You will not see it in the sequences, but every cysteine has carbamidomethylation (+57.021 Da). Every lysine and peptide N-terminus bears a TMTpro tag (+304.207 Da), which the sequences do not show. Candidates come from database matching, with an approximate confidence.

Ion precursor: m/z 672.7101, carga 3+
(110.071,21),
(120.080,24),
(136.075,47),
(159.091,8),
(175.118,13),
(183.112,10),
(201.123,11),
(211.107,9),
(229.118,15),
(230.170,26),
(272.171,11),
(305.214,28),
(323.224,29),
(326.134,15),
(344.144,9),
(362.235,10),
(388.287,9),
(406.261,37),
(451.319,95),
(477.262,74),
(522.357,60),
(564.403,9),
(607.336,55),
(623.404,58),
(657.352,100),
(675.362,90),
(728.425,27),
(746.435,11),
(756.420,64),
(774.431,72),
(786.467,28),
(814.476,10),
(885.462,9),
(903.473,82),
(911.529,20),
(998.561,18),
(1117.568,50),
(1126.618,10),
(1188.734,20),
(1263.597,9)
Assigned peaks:
| m/z | ion |
|---|---|
| 451.319 | y1 +K |
| 522.357 | y2 +A |
| 623.404 | y3 +T |
| 786.467 | y4 +Y |
| 362.235 | b1 +G |
| 477.262 | b2 +N[Deamidated] |
| 675.362 | b4 +PT |
| 774.431 | b5 +V |
| 903.473 | b6 +E |
| 1117.568 | b8 +VD |
| 657.352 | b4-H2O |
| 756.420 | b5-H2O |
| 885.462 | b6-H2O |
| 746.435 | a5 |
| 183.112 | internal TV-H2O |
| 201.123 | internal TV |
| 211.107 | internal VE-H2O |
| 229.118 | internal VE |
| 326.134 | internal EVD-H2O |
| 344.144 | internal EVD |
| 136.075 | Y immonium |
| 305.214 | tag ion |
Top hit: GN[Deamidated]PTVEVDLYTAK (confidence 99%)
Molecular formula: C78[13C]14H148N16[15N]4O29 | Monoisotopic mass: 2015.1072 Da | Bond coverage: 10 of 12 | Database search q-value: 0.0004 | Residues whose order the peaks leave open: P3-T4, V7-D8

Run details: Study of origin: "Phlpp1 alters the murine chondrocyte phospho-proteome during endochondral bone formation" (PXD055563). The material is from Mus musculus. Sample conditions: material: chondrocytes; extract: total protein (unenriched); fraction: 09. Cleavage enzyme: trypsin. Recorded on Orbitrap Fusion Lumos.